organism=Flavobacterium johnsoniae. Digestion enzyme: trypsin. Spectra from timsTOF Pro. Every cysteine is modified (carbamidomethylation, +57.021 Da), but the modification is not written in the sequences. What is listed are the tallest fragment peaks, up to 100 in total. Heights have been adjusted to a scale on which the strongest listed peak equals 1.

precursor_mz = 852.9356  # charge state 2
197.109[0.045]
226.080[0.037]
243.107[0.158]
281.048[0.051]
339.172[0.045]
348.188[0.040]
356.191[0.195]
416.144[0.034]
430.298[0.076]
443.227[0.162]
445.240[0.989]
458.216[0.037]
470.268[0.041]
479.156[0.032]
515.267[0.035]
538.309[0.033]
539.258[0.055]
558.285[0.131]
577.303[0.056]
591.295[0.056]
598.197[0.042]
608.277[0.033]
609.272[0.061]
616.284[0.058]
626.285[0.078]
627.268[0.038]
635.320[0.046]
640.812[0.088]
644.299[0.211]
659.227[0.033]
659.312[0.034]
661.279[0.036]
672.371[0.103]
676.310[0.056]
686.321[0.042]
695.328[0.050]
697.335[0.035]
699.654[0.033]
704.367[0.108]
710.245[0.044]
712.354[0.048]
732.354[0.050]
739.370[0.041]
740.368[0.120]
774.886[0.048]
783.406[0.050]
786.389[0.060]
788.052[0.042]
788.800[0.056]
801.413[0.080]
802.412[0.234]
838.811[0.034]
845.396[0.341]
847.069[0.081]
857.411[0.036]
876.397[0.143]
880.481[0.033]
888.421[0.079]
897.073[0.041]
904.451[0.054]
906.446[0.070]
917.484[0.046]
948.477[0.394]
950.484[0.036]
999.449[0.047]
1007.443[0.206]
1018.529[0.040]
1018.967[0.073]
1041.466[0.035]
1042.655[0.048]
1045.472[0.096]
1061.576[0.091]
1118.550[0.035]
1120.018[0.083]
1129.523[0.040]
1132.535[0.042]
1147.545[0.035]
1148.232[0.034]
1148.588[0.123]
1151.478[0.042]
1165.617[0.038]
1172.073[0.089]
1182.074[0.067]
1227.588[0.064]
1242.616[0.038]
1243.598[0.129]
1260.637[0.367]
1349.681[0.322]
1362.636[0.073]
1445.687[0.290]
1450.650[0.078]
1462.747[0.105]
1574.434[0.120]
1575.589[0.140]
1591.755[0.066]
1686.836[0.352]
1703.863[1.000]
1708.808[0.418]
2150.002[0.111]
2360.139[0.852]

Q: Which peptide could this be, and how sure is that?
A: NQISNSIFENIPNSK
Probability: 99%
Other candidates: none close

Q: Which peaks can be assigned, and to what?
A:
445.24,y4
948.48,y8
1260.64,b11
1349.68,y12
644.30,b6
356.19,b3
443.23,b4
243.11,b2
1243.60,b11-17
1148.59,y10
740.37,b7-17
1462.75,y13
672.37,y6
1061.58,y9
801.41,y7
626.29,b6-18
539.26,b5-18
904.45,b8
783.41,y7-18
339.17,b3-17
739.37,b7-18
348.19,y3
1129.52,b10-18
1242.62,b11-18
627.27,b6-17
226.08,b2-17
1147.55,b10
Probably mixed in: GHPIDANGNMVIGCDSHTTFLGLK/3 at m/z 852.08, with b9 876.40, b10 1007.44, y20 2150.00, y22 2360.14